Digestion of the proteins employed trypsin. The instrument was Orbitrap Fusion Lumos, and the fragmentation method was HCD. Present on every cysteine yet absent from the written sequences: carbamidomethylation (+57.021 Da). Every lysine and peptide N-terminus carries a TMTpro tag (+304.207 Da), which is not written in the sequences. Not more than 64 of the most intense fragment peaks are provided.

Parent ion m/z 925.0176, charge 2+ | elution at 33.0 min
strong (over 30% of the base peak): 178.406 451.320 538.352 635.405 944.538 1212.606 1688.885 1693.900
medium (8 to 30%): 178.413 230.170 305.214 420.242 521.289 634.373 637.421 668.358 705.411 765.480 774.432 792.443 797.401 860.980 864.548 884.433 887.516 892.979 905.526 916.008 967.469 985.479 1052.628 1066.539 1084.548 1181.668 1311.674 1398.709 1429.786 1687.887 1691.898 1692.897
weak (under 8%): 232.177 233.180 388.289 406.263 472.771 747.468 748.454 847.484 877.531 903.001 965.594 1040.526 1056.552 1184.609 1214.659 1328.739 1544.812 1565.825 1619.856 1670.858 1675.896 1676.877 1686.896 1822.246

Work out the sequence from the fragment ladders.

Precursor m/z 925.0176 at 2+ works out to 1848.021 Da neutral mass.

y ions: C-terminus first, starting mass water plus a proton (19.018):
y1 451.320: +432.302 = K(+304.21)
y2 538.352: +87.032 = S
y3 637.421: +99.069 = V
y4 765.480: +128.059 = Q
y5 864.548: +99.068 = V
y6 965.594: +101.046 = T
y7 1052.628: +87.034 = S
y8 1181.668: +129.040 = E
y9 1328.739: +147.071 = F
y10 1429.786: +101.047 = T
Delta mass, final y ion to intact peptide (MH+): 419.24 = D with the terminal +304.21

b series, N-terminal residue first, counted from a proton (1.007):
b1 420.242: +419.235 = D with the terminal +304.21
b2 521.289: +101.047 = T
b3 668.358: +147.069 = F
b4 797.401: +129.043 = E
b5 884.433: +87.032 = S
b6 985.479: +101.046 = T
b7 1084.548: +99.069 = V
b8 1212.606: +128.058 = Q
b9 1311.674: +99.068 = V
b10 1398.709: +87.035 = S
Going from the last b ion to the whole peptide (MH+ minus water): 432.31 = K(+304.21)

The peptide that matches is DTFESTVQVSK, with a calculated mass of 1848.013 Da.

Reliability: 99%
Fragment assignments:
y2 538.352
b8 1212.606
y1 451.320
y4 765.480
b7 1084.548
b9 1311.674
b1 420.242
y3 637.421
b4 797.401
b6 985.479
b7-H2O 1066.539
y7 1052.628
parent-H2O^2+ 916.008
b5 884.433
b2 521.289
intact tag 305.214
b6-H2O 967.469
b10 1398.709
y5 864.548
b3 668.358
y10 1429.786
y8 1181.668
y9 1328.739
y6 965.594
a8 1184.609
y4-NH3 748.454
y4-H2O 747.468
a7 1056.552